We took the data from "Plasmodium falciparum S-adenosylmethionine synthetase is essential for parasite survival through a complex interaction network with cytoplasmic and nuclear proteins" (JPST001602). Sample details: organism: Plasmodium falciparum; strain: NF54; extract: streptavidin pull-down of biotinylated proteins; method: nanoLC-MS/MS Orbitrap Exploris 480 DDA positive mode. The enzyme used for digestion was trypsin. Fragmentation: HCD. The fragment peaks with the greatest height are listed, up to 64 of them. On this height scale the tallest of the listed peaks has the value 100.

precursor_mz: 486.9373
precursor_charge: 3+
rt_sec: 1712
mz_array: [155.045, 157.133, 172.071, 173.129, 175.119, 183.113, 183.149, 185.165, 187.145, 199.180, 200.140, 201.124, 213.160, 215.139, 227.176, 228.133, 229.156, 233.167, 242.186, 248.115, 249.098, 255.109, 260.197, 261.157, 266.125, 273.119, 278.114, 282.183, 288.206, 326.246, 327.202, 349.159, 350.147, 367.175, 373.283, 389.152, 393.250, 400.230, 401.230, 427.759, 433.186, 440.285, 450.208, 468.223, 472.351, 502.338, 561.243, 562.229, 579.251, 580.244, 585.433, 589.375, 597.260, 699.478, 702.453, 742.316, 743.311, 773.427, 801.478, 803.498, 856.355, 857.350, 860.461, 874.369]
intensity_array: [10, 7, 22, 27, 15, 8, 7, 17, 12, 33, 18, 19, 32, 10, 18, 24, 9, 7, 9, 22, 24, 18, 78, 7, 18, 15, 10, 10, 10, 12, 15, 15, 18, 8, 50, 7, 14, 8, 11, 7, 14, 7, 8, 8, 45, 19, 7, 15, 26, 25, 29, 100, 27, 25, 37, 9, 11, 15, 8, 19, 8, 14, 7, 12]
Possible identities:
1. QHTTEYNLVLIK (confidence 99%)
Formula: C66H107N17O20
Calculated mass: 1457.7878 Da
Matched intensity: 58%
Backbone bonds with an ion: 9 of 11
Precursor neutral mass: 1457.790 Da
Interpreted peaks: internal LV-28 185.165, y3(2+) 187.145, internal LI-28 199.180, internal NL-28 200.140, internal LV 213.160, internal LI 227.176, internal NL 228.133, y2-18 242.186, b2-18 248.115, b2-17 249.098, y2 260.197, b2 266.125, internal YN 278.114, internal LVL 326.246, internal NLV 327.202, b3-18 349.159, b3-17 350.147, b3 367.175, y3 373.283, internal NLVL 440.285, b4-18 450.208, b4 468.223, y4 472.351, b5-18 579.251, b5-17 580.244, y5 585.433, b5 597.260, y6 699.478, b6-18 742.316, b6-17 743.311, b7-18 856.355, b7-17 857.350, b7 874.369